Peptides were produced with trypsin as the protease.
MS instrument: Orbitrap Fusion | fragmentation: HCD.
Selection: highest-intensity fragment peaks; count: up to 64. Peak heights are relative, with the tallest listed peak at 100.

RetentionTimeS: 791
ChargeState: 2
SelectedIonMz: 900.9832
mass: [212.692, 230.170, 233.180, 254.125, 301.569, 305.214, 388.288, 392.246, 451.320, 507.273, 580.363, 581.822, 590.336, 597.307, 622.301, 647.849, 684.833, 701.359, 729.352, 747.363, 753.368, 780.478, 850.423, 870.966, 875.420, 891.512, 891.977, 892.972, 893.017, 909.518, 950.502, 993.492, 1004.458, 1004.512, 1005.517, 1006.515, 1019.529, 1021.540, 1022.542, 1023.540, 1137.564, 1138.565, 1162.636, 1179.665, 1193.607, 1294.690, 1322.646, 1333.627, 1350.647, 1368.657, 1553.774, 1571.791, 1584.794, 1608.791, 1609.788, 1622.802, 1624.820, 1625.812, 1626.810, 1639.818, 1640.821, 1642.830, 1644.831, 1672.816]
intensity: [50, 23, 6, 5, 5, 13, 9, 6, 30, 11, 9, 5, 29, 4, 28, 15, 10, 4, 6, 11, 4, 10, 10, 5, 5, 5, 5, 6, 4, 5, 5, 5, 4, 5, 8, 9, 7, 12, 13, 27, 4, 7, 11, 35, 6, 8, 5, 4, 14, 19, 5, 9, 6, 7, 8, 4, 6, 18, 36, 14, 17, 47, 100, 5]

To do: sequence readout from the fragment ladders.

The precursor, m/z 900.9832 with charge state 2+, has neutral mass 1799.952 Da.

Start at 19.018 (water plus a proton) and follow the y series from the C-terminus:
y1 451.320: +432.302 = K(+304.21)
y2 580.363: +129.043 = E
y4 780.478: +200.115 = a mass that would fit L/I + S, or T + V
y5 909.518: +129.040 = E
y7 1179.665: +270.147 = a mass that would fit N + R
y8 1294.690: +115.025 = D
What is left from the last y ion to MH+: 506.27 = a mass that would fit A + M, or D + S, after taking off the terminal +304.21

b ions: N-terminus first, starting mass one proton (1.007):
b1 392.246: +391.239 = S with the terminal +304.21
b2 507.273: +115.027 = D
b3 622.301: +115.028 = D
b? 1350.647: +728.346 = a stretch of undetermined residues
MH+ less water exceeds the last b ion by 432.30, corresponding to K(+304.21)

Sequence with mass gaps: [+304.2071]-SDD<270.147>E<200.115>EK[+304.2071].

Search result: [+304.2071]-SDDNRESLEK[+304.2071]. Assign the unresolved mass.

270.147 = NR (calculated 270.144)
200.115 = SL (calculated 200.116)
Total: 1799.951 Da calculated, 1799.952 Da from the precursor.

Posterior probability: 99%
Marked peaks:
- intact tag, 305.214
- b1, 392.246
- y1, 451.320
- b2, 507.273
- y2, 580.363
- y7-17^2+, 581.822
- y7^2+, 590.336
- b3, 622.301
- y8^2+, 647.849
- y4, 780.478
- b5-17, 875.420
- y5-18, 891.512
- p-18^2+, 891.977
- y5, 909.518
- b6-17, 1004.458
- y7-17, 1162.636
- y7, 1179.665
- y8, 1294.690
- a9, 1322.646
- b9-17, 1333.627
- b9, 1350.647